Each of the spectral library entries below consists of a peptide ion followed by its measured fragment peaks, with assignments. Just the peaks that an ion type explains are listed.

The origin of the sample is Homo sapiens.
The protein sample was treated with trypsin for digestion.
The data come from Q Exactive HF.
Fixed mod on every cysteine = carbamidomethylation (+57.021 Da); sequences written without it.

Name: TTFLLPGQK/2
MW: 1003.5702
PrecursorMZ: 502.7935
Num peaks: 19
101.071 3 immonium Q
120.081 67 immonium F
129.102 20 y1-H2O
130.087 31 y1-NH3
147.113 4 y1
175.108 23 a2
185.092 13 b2-H2O
203.102 20 b2
257.161 3 y2-H2O
258.144 2 y2-NH3
283.140 19 internal PGQ
332.161 10 b3-H2O
396.221 3 internal LPGQ
411.235 3 y4-H2O
412.217 3 y4-NH3
429.246 100 y4
542.329 19 y5
655.409 14 y6
802.478 18 y7
Assignment confidence: 99%

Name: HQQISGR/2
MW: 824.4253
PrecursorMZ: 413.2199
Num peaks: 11
110.072 100 immonium H
158.092 7 y1-NH3
175.119 9 y1
249.097 10 b2-NH3
266.125 16 b2
319.170 8 y3
335.685 6 y6-H2O²⁺
432.256 15 y4
560.314 31 y5
671.350 9 y6-NH3
688.374 37 y6
Assignment confidence: 99%

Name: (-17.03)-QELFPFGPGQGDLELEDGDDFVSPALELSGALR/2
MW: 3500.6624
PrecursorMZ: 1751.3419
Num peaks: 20
120.081 22 immonium F
175.119 27 y1
283.138 7 internal PGQ
288.203 6 y2
302.150 8 internal PFG
340.162 9 internal GPGQ
354.165 10 b3
416.262 24 y4
455.188 9 internal PGQGD
501.238 9 b4
503.294 23 y5
584.281 10 internal PFGPGQ
598.295 5 b5
616.379 32 y6
745.420 29 y7
858.506 8 y8
1026.594 82 y10
1113.629 100 y11
1212.692 9 y12
1359.763 11 y13
Assignment confidence: 99%

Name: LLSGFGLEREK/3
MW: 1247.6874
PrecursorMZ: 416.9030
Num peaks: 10
120.081 100 immonium F
129.102 9 y1-H2O
199.180 49 a2
439.739 14 y7²⁺
468.251 15 y8²⁺
511.767 14 y9²⁺
561.298 19 y4
674.383 14 y5
731.406 79 y6
935.501 12 y8
Assignment confidence: 99%

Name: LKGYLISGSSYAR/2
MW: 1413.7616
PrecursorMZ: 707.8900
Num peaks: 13
136.076 9 immonium Y
175.119 33 y1
242.187 14 b2
334.175 10 internal GYL
434.273 9 a4
462.268 13 b4
575.355 8 b5
640.305 10 y6
651.348 17 y12²⁺
727.338 76 y7
840.419 52 y8
953.498 46 y9
1173.593 100 y11
Assignment confidence: 99%